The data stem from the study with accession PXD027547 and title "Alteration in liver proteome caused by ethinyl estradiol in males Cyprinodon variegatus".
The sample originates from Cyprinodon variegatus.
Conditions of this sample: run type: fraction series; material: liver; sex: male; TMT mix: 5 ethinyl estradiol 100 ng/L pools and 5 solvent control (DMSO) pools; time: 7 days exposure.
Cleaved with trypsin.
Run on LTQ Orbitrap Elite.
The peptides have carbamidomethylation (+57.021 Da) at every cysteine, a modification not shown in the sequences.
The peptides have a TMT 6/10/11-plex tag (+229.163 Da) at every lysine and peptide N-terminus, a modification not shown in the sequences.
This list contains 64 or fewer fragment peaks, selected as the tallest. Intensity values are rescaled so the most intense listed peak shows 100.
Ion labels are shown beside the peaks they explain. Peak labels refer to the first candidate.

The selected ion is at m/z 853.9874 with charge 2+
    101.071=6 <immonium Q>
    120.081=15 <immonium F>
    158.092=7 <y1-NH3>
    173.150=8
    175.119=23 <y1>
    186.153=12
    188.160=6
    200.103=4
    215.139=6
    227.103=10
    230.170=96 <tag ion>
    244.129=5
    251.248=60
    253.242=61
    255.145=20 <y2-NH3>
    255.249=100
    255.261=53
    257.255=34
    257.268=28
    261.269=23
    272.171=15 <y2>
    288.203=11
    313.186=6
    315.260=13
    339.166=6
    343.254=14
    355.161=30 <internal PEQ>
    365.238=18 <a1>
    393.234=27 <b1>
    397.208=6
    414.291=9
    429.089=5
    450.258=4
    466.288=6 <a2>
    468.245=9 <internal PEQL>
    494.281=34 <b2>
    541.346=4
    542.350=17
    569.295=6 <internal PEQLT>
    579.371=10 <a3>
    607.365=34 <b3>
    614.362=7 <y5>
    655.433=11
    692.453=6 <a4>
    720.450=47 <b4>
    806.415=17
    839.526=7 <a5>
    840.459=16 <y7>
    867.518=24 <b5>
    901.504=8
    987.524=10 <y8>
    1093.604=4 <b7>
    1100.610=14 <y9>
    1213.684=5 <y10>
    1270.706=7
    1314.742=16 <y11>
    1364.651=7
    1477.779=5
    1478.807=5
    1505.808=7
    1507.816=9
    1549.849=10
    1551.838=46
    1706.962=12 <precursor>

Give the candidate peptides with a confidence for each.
{"YTILFPEQLTPR": "99%"}
Looks chimeric with: LAQLMDQNFELR, charge 2, m/z 853.96; its peaks: y2 288.203, b2 414.291, b3 542.350, b4 655.433, y6 806.415, b6 901.504